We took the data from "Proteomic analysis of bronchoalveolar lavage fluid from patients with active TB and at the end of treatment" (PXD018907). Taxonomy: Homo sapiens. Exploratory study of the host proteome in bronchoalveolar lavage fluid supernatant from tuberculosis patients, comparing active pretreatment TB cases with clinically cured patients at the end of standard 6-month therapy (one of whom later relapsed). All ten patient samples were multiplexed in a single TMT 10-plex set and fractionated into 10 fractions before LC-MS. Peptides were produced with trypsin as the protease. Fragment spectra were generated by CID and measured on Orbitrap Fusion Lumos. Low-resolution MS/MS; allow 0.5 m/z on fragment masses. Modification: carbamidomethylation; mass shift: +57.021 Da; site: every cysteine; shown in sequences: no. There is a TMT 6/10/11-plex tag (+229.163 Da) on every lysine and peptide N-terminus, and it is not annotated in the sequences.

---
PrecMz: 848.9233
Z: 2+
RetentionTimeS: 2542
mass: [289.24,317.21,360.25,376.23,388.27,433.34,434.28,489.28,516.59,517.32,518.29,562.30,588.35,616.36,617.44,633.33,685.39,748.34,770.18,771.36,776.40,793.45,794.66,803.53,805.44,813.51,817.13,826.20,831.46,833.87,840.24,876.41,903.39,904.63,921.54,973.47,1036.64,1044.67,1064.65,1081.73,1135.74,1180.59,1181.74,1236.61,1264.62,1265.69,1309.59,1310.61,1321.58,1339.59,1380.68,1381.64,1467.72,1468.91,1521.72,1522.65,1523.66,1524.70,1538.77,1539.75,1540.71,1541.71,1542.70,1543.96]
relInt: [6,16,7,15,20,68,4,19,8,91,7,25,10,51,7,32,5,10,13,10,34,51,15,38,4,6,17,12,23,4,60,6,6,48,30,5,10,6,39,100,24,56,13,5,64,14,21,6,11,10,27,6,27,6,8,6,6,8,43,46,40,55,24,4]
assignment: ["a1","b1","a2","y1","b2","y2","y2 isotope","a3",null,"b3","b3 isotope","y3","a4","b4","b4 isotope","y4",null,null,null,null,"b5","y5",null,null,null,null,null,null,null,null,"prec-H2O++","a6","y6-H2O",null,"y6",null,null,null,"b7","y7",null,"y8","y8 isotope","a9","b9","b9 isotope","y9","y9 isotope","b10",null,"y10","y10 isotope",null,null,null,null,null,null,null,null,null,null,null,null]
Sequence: SAEVCQCAEGK - 99%
Calculated monoisotopic mass: 1695.8326 Da
Mass error: -0.3 ppm
Matched intensity: 63%
Peptide ends: one end was not made by the enzyme